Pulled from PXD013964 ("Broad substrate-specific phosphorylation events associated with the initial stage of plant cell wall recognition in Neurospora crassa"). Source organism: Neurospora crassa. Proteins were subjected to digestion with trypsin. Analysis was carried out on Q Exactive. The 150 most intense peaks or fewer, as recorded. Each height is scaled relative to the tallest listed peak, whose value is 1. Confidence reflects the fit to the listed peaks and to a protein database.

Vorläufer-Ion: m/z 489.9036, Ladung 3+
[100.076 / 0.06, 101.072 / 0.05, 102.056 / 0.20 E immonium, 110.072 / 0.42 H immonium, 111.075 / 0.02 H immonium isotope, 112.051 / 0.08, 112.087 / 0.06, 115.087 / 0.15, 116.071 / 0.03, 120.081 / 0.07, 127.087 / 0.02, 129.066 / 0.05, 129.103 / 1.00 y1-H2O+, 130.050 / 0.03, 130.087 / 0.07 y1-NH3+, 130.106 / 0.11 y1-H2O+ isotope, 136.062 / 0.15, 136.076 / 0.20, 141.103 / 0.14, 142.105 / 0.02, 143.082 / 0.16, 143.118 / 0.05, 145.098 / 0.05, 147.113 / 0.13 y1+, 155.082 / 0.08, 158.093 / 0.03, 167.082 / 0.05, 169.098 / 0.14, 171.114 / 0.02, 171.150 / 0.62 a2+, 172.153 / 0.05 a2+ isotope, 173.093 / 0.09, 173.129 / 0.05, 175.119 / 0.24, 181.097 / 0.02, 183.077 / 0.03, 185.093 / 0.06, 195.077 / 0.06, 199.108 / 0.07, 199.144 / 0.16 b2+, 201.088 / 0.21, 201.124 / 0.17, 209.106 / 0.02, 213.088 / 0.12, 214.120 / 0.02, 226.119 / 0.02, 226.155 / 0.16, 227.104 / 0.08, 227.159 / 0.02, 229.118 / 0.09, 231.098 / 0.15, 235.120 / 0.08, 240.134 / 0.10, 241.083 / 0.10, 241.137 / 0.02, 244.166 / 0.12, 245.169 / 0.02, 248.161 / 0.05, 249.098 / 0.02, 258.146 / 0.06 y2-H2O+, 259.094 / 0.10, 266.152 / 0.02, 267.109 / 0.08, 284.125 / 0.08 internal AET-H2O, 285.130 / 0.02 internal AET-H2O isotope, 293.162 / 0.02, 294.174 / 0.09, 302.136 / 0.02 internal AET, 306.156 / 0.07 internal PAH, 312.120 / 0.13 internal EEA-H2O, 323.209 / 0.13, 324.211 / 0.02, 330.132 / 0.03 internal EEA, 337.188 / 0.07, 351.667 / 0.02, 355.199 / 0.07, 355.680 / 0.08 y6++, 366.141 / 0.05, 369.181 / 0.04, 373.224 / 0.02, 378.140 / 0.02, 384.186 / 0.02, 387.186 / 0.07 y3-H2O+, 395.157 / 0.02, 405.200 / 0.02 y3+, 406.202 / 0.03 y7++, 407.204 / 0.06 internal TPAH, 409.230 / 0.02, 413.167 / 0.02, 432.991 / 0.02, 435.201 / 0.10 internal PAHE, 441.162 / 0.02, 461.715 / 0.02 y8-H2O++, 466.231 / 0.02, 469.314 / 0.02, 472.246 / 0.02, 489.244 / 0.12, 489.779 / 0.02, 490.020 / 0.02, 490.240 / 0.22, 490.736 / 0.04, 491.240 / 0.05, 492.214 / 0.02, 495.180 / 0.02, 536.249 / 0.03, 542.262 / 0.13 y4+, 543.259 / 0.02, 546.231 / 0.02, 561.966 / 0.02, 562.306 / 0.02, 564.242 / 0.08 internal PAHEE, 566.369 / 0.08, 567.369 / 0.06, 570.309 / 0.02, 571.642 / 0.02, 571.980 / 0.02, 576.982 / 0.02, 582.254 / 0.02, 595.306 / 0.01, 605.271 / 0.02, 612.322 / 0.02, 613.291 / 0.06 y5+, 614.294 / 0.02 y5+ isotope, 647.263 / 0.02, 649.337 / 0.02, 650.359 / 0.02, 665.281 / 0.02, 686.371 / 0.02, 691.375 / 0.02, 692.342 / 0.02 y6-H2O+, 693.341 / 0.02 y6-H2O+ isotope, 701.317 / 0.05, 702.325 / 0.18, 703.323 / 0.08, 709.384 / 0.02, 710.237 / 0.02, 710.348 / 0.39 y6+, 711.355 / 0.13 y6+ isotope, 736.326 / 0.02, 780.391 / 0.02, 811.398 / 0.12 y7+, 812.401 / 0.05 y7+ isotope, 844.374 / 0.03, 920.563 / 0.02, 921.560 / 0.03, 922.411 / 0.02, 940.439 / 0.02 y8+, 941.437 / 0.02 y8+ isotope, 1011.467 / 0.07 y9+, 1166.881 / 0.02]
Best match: VVEEAETPAHEEK
Confidence: high
Chemical formula: C62H98N16O25 | Calculated mass: 1466.6889 Da | Matched intensity: 43% | Bond coverage: 9 of 12 | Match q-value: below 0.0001 | Neutral mass: 1466.689 Da | Residues whose order the peaks leave open: none